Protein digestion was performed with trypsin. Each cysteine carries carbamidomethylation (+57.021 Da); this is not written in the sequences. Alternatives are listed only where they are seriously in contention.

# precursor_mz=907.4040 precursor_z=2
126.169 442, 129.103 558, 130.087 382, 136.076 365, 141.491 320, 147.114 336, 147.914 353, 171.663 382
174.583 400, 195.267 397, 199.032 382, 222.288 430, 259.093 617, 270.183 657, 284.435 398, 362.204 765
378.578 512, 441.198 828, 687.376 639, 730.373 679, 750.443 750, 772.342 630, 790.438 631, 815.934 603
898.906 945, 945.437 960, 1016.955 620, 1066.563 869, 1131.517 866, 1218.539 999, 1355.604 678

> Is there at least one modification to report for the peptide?
No reportable modification.

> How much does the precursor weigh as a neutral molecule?
In daltons, 1812.793, from (m/z − 1.00728) × 2.

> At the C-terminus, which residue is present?
K (lysine).

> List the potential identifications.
{"EEVTHSWYQYENTK": "99%"}

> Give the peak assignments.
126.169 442 n/a, 129.103 558 y1-H2O, 130.087 382 y1-NH3, 136.076 365 imm. Y, 141.491 320 n/a, 147.114 336 y1, 147.914 353 n/a, 171.663 382 n/a
174.583 400 n/a, 195.267 397 n/a, 199.032 382 n/a, 222.288 430 n/a, 259.093 617 b2, 270.183 657 n/a, 284.435 398 n/a, 362.204 765 y3
378.578 512 n/a, 441.198 828 b4-H2O, 687.376 639 n/a, 730.373 679 n/a, 750.443 750 n/a, 772.342 630 n/a, 790.438 631 n/a, 815.934 603 n/a
898.906 945 prec-NH3²⁺, 945.437 960 y7, 1016.955 620 n/a, 1066.563 869 n/a, 1131.517 866 y8, 1218.539 999 y9, 1355.604 678 y10